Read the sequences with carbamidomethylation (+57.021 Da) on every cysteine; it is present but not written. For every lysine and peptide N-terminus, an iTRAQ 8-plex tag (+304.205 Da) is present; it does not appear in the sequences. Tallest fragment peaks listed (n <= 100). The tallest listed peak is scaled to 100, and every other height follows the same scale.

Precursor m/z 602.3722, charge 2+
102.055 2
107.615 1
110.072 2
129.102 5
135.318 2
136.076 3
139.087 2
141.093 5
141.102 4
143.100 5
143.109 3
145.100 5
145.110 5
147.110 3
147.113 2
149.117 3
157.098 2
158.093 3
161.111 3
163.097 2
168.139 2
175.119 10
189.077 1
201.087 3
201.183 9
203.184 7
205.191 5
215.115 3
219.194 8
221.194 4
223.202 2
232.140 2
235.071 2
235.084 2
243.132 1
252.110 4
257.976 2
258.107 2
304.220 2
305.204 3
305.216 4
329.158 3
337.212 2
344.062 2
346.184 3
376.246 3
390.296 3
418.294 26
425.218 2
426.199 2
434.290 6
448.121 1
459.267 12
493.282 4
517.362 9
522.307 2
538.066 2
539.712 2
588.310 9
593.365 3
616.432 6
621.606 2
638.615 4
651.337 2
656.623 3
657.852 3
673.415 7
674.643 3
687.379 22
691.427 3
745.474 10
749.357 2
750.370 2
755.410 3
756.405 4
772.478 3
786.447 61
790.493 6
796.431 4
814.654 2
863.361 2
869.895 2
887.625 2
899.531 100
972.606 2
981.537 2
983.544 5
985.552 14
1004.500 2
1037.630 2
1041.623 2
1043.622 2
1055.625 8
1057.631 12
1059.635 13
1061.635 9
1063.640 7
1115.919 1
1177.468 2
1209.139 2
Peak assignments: 175.119 -> y1 +R; 232.140 -> y2 +G; 346.184 -> y3 +N; 459.267 -> y4 +L; 588.310 -> y5 +E; 687.379 -> y6 +V; 786.447 -> y7 +V; 418.294 -> b1 +I; 517.362 -> b2 +V; 616.432 -> b3 +V; 745.474 -> b4 +E; 972.606 -> b6 +LN; 158.093 -> y1-NH3; 215.115 -> y2-NH3; 329.158 -> y3-NH3; 390.296 -> a1; 593.365 -> precursor-H2O++; 102.055 -> immonium E; 305.216 -> cleaved tag
Matches:
* IVVELNGR, 99%
Chemical formula: C46[13C]7H94N15[15N]O15
Intensity explained: 34%
Bond coverage: 7 of 7
Measured neutral mass: 1202.730 Da

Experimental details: The specimen is from Phaeodactylum tricornutum. Sample details: material: cells; fraction: fraction 4. Instrument of acquisition: LTQ Orbitrap Velos.